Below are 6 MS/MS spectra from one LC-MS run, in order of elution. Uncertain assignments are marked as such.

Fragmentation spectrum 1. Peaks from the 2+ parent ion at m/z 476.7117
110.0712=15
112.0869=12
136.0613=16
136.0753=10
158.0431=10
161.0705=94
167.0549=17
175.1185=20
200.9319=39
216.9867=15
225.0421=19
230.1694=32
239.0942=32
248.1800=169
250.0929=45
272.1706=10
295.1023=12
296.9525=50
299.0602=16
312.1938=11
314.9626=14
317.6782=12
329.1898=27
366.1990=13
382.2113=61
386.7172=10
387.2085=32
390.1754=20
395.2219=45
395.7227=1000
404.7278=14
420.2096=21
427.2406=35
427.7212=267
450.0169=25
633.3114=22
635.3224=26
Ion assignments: no ion series assigned
Best candidate: no reliable match

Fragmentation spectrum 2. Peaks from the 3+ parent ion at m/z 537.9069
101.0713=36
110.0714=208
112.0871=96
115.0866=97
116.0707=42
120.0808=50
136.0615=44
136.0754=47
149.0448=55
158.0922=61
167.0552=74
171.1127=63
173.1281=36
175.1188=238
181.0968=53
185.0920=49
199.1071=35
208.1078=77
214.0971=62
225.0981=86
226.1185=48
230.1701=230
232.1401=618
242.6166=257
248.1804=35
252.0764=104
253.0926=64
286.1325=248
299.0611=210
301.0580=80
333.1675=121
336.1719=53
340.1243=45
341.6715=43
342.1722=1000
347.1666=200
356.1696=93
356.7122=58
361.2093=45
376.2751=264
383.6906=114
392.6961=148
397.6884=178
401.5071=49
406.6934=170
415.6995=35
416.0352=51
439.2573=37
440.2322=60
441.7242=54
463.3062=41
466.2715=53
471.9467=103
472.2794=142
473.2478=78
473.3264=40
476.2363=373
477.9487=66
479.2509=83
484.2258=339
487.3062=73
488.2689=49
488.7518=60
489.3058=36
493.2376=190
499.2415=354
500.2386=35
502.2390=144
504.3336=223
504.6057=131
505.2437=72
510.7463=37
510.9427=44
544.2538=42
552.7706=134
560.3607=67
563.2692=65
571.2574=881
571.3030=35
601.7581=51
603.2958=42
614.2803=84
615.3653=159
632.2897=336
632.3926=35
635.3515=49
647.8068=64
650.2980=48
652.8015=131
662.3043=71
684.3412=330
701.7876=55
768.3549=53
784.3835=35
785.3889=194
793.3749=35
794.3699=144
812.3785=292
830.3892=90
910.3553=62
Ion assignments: y1+ = 175.1188, y2+ = 232.1401, y3+ = 347.1666, y4+ = 484.2258, y4++ = 242.6166, y5+ = 571.2574, y5++ = 286.1325, y6+ = 684.3412, y7+ = 785.3889, y8++ = 441.7242, b1+ = 361.2093, b2+ = 476.2363, b3+ = 563.2692, y1-NH3+ = 158.0922, y7-NH3+ = 768.3549, b4-H3PO4+ = 632.2897, b6-H3PO4+ = 830.3892, b6-H2O+ = 910.3553, precursor-H3PO4+++ = 505.2437, internal SHD = 340.1243, Imm-H = 110.0714, Imm-R-NH3 = 112.0871, whole tag = 230.1701
Best candidate: [TMT6plex]-MDSS[Phospho]PTLSHDGR - 0.98
Share of listed intensity explained: 41%; Source protein: non-specific serine/threonine protein kinase (mink1, A0A8M9QDG2); Stretches of unproven order: none

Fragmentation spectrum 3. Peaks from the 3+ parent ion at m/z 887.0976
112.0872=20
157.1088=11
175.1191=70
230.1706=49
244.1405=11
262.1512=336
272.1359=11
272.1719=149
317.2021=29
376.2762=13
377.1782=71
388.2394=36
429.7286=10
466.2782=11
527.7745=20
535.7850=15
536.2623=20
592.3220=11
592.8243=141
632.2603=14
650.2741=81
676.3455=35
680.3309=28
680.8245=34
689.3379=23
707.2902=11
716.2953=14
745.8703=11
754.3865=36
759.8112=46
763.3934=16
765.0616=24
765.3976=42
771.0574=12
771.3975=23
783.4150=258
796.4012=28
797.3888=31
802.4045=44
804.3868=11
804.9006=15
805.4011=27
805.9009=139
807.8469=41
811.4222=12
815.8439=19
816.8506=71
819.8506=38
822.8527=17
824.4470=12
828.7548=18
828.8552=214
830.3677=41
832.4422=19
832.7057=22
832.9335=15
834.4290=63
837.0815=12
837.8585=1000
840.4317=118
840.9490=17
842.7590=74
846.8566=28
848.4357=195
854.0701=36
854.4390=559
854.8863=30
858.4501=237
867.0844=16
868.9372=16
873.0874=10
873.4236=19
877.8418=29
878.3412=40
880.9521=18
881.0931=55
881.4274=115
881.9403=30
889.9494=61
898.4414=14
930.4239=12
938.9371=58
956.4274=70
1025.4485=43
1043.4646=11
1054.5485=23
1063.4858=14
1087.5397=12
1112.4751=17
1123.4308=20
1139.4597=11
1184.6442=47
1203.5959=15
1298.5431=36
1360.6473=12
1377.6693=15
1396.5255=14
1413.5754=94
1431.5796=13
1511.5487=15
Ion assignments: y1+ = 175.1191, y2+ = 272.1719, y4+ = 466.2782, y5++ = 262.1512, y7+ = 783.4150, y8+ = 898.4414, y9+ = 1054.5485, y9++ = 527.7745, y14++ = 873.4236, b1+ = 317.2021, b2+ = 388.2394, b9++ = 535.7850, b14++ = 881.4274, b15++ = 938.9371, y1-H2O+ = 157.1088, y20-H3PO4++ = 1087.5397, b13-H3PO4++ = 754.3865, b14-H3PO4++ = 832.4422, b15-H3PO4++ = 889.9494, b15-NH3++ = 930.4239, precursor-H3PO4+++ = 854.4390, precursor-H2O+++ = 881.0931, Imm-R-NH3 = 112.0872, whole tag = 230.1706
Best candidate: [TMT6plex]-SAPSGPMGRPS[Phospho]RDRDPYGPPPR - 0.80 / [TMT6plex]-SAPS[Phospho]GPMGRPSRDRDPYGPPPR - 0.15
Source protein: RNA-binding motif protein, X chromosome (rbmx, Q7ZWA3)

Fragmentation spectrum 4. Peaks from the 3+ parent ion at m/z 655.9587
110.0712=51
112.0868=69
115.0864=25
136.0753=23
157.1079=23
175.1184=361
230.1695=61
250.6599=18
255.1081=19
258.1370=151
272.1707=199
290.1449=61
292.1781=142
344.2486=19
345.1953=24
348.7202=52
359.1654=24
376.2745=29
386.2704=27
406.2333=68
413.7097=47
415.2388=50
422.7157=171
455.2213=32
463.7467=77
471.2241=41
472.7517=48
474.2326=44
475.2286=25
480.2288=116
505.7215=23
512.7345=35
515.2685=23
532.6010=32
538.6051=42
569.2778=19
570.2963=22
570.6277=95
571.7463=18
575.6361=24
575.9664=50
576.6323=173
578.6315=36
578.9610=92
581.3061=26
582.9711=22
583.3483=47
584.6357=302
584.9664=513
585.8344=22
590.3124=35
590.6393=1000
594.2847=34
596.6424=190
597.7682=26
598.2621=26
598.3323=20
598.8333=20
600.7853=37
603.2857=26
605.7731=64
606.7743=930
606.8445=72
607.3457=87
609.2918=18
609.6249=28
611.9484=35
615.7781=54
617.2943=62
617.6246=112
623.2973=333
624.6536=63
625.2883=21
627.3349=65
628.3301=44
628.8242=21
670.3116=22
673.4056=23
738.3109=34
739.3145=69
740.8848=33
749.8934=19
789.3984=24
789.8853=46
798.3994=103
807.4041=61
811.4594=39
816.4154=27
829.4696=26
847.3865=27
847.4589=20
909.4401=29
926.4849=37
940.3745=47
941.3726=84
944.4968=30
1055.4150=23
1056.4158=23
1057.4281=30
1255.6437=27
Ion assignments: y1+ = 175.1184, y2+ = 290.1449, y8+ = 1057.4281, b1+ = 386.2704, b2++ = 250.6599, b5+ = 909.4401, b5++ = 455.2213, b6++ = 512.7345, y1-H2O+ = 157.1079, y3-H3PO4+ = 359.1654, y4-H3PO4+ = 515.2685, y4-H3PO4++ = 258.1370, y7-H3PO4++ = 422.7157, y8-H3PO4++ = 480.2288, y10-H3PO4++ = 594.2847, b3-H3PO4+ = 583.3483, b3-H3PO4++ = 292.1781, b4-H3PO4++ = 348.7202, b5-H3PO4+ = 811.4594, b5-H3PO4++ = 406.2333, b6-H3PO4+ = 926.4849, b6-H3PO4++ = 463.7467, b9-H3PO4+ = 1255.6437, b9-H3PO4++ = 628.3301, b12-H3PO4++ = 847.3865, precursor-H3PO4+++ = 623.2973, Imm-R-NH3 = 112.0868, whole tag = 230.1695
Best candidate: [TMT6plex]-RNT[Phospho]LDDTLDRS[Phospho]DR - 0.99
Share of listed intensity explained: 27%; Source protein: Catenin delta-1 isoform X1 (ctnnd1, A0A8M9Q686); Stretches of unproven order: T3-D5, T7-S11

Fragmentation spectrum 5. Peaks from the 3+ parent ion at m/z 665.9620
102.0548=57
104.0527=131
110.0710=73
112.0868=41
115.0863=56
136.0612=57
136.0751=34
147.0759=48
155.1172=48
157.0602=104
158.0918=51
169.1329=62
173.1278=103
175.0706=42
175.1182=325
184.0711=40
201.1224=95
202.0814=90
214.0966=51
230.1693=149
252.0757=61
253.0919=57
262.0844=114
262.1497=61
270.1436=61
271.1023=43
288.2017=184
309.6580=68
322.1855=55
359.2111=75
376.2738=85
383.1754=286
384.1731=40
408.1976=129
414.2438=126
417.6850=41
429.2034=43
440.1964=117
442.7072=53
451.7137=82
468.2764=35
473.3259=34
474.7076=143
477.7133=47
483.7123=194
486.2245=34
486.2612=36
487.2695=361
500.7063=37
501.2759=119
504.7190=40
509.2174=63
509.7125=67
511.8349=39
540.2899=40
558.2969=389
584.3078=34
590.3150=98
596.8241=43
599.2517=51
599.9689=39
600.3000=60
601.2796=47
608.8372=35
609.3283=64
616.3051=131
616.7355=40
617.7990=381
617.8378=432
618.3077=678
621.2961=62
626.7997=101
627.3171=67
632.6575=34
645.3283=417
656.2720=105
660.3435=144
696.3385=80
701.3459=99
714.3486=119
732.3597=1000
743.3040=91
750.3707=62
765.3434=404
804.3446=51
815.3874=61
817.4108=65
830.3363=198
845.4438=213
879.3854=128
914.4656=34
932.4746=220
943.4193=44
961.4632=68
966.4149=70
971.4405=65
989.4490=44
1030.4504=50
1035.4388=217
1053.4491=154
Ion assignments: y1+ = 175.1182, y2+ = 288.2017, y5+ = 599.2517, y6+ = 656.2720, y7+ = 743.3040, y8+ = 830.3363, y9+ = 943.4193, y10+ = 1030.4504, b1+ = 359.2111, b2+ = 487.2695, b3+ = 618.3077, b4+ = 765.3434, b5+ = 879.3854, b6+ = 966.4149, b7+ = 1053.4491, y1-NH3+ = 158.0918, y4-H3PO4+ = 414.2438, y5-H3PO4+ = 501.2759, y6-H3PO4+ = 558.2969, y7-H3PO4+ = 645.3283, y8-H3PO4+ = 732.3597, y9-H3PO4+ = 845.4438, y10-H3PO4+ = 932.4746, b3-H2O+ = 600.3000, b3-NH3+ = 601.2796, b4-CH4SO+ = 701.3459, b5-CH4SO+ = 815.3874, b7-CH4SO+ = 989.4490, b7-H2O+ = 1035.4388, a3+ = 590.3150, internal SS-CO = 147.0759, internal SS-H2O = 157.0602, internal SI-CO = 173.1278, internal SS = 175.0706, internal NS-H2O = 184.0711, internal SI = 201.1224, internal NS = 202.0814, internal M[Oxidation]N = 262.0844, Imm-E = 102.0548, Imm-M = 104.0527, Imm-R-NH3 = 112.0868, whole tag = 230.1693
Best candidate: [TMT6plex]-EQMM[Oxidation]NSSISSGSGS[Phospho]LR - 0.95
Share of listed intensity explained: 61%; Stretches of unproven order: S12-S14

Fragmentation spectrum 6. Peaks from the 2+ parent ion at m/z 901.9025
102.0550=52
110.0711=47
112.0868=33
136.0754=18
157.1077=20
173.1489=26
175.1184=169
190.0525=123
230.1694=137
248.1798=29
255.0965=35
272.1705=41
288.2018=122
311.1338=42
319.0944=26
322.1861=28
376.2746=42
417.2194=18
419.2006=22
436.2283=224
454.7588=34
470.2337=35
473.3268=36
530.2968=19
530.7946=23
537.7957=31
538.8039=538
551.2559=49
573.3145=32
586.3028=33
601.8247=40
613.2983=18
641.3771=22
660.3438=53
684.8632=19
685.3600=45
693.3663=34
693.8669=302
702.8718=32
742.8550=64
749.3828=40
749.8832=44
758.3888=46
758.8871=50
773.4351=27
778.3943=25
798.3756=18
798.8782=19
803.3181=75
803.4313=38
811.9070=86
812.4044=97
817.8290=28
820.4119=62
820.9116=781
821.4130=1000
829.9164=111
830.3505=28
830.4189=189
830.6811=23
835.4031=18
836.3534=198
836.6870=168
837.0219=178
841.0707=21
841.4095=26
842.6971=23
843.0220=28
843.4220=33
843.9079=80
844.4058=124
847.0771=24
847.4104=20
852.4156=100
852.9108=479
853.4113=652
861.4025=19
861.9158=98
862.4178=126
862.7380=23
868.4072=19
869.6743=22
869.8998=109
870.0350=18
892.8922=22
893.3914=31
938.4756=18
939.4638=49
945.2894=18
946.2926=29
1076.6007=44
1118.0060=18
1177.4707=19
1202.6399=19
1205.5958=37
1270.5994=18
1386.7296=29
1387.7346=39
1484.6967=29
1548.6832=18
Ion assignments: y1+ = 175.1184, y2+ = 322.1861, y3+ = 436.2283, y4+ = 551.2559, y7+ = 1076.6007, y7++ = 538.8039, y11+ = 1484.6967, y11++ = 742.8550, b1+ = 190.0525, b2+ = 319.0944, y1-H2O+ = 157.1077, y3-NH3+ = 419.2006, y8-H3PO4++ = 573.3145, y8-H2O++ = 613.2983, y9-H3PO4+ = 1202.6399, y9-H3PO4++ = 601.8247, y11-H3PO4+ = 1386.7296, y11-H3PO4++ = 693.8669, y12-H3PO4++ = 758.3888, y12-H2O++ = 798.3756, b2-CH4SO+ = 255.0965, precursor-H3PO4++ = 852.9108, precursor-CH4SO++ = 869.8998, precursor-H2O++ = 892.8922, precursor-NH3++ = 893.3914, internal PAK[TMT6plex]D = 641.3771, Imm-E = 102.0550, Imm-R-NH3 = 112.0868, whole tag = 230.1694, y12-H3PO4++ isotope = 758.8871, y12-H2O++ isotope = 798.8782, precursor-H3PO4++ isotope = 853.4113, y11-H3PO4+ isotope = 1387.7346
Best candidate: [Acetyl]-M[Oxidation]EPSGS[Phospho]PAK[TMT6plex]DNFR - 0.99
Share of listed intensity explained: 41%; Source protein: Importin subunit alpha (kpna6, E7F7U9); Stretches of unproven order: P3-S6, P7-K9

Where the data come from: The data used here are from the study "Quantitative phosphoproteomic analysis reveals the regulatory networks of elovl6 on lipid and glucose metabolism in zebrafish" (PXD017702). Taxon: Danio rerio. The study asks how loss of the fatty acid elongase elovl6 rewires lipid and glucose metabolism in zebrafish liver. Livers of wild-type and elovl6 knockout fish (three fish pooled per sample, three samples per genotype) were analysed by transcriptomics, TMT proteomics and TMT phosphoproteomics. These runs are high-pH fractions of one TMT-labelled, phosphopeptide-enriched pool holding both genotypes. The sample: material: liver; extract: IMAC phosphopeptide enrichment; tmt mix: wild type and elovl6 knockout livers. Peptides were generated by digestion with trypsin. Tandem mass spectra were obtained on Q Exactive Plus by means of HCD fragmentation.